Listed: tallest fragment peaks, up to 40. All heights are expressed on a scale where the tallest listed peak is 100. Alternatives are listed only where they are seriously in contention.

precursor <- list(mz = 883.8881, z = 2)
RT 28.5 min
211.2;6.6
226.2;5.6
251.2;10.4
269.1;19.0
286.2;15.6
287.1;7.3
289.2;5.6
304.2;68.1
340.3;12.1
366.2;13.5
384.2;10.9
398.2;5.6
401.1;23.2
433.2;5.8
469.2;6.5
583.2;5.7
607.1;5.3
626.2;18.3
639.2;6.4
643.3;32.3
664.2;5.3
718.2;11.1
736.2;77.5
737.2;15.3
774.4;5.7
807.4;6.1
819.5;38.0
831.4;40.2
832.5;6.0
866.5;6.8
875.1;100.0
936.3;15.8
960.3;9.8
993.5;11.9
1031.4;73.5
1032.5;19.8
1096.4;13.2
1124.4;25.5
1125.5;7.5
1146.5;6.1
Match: ERDYGDAEGMPLEER
How sure: almost certain, 99%
Mods: none; Formula: C72H111N21O29S; Calculated mass: 1765.7577 Da; Explained intensity: 87%; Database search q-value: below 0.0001; Source protein: Uncharacterized phosphatase PhoE (phoE, O07617); Protein positions: 82-96; Organism: Bacillus subtilis
Matched peaks: 875.1 -> precursor-H2O++; 736.2 -> b6; 1031.4 -> y9; 304.2 -> y2; 831.4 -> y7; 819.5 -> y14++; 643.3 -> y5; 1124.4 -> b10; 401.1 -> b3; 1032.5 -> y9 13C; 269.1 -> b2-NH3; 626.2 -> y5-NH3; 936.3 -> b8; 286.2 -> b2; 737.2 -> b6 13C; 1096.4 -> a10; 993.5 -> b9; 718.2 -> b6-H2O; 384.2 -> b3-NH3; 960.3 -> y8; 1125.5 -> b10 13C; 1146.5 -> y10; 807.4 -> b7; 832.5 -> y7 13C; 433.2 -> y3; 774.4 -> y6

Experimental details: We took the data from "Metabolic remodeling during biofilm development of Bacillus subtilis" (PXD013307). organism=Bacillus subtilis subsp. subtilis NCIB 3610 = ATCC 6051 = DSM 10. Time-resolved study of metabolic remodeling during pellicle biofilm development in Bacillus subtilis, combining metabolomics, transcriptomics and proteomics. Biofilm cells were sampled at time points from 8 to 32 hours of growth; these runs are proteomic analyses of late biofilm time points. Sample details: strain: NCIB 3610; material: pellicle biofilm cells; time: 28 h. The peptides result from digestion with trypsin. Precursor fragmentation: HCD. Fragment m/z values are accurate only to about 0.5.